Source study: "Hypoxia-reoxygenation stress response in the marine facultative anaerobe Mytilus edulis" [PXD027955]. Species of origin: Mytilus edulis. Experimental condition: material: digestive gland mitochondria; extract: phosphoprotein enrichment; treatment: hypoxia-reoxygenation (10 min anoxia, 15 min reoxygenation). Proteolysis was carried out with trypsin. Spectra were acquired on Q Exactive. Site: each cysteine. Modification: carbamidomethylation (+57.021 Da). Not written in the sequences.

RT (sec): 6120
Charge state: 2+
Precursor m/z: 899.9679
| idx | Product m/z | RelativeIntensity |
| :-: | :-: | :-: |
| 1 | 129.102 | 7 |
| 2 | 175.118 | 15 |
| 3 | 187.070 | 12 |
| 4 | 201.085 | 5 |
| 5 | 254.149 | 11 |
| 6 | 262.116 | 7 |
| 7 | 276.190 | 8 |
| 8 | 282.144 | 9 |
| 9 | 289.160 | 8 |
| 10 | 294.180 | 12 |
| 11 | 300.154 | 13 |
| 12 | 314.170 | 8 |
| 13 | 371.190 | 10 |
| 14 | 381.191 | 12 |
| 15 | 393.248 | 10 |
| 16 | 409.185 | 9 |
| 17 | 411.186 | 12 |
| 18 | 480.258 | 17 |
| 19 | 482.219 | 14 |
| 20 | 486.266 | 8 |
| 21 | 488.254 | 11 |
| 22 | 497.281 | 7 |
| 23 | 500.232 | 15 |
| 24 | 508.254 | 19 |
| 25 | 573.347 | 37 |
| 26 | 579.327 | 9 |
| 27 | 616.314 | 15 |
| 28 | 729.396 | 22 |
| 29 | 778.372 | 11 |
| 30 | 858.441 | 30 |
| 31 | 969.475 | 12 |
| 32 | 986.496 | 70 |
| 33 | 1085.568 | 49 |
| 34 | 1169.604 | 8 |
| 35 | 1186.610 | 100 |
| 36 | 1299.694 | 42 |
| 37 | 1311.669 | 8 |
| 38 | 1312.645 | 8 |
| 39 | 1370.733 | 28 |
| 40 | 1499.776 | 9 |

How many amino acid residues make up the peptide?
The peptide is 16 residues long.

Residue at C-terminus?
It is arginine (R).

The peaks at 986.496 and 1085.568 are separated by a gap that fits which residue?
They sit 99.072 apart, and that matches valine (V) (residue mass 99.068).

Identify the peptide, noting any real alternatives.
EGIEALTVQELQQANR, probability 0.99

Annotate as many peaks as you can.
- 175.118: y1+
- 187.070: b2+
- 201.085: internal EA
- 282.144: b3-H2O+
- 289.160: y2+
- 300.154: b3+
- 314.170: internal IEA
- 371.190: internal QEL
- 411.186: b4-H2O+
- 482.219: b5-H2O+
- 488.254: y4+
- 500.232: b5+
- 616.314: y5+
- 729.396: y6+
- 858.441: y7+
- 969.475: y8-NH3+
- 986.496: y8+
- 1085.568: y9+
- 1186.610: y10+
- 1299.694: y11+
- 1311.669: b12+
- 1370.733: y12+
- 1499.776: y13+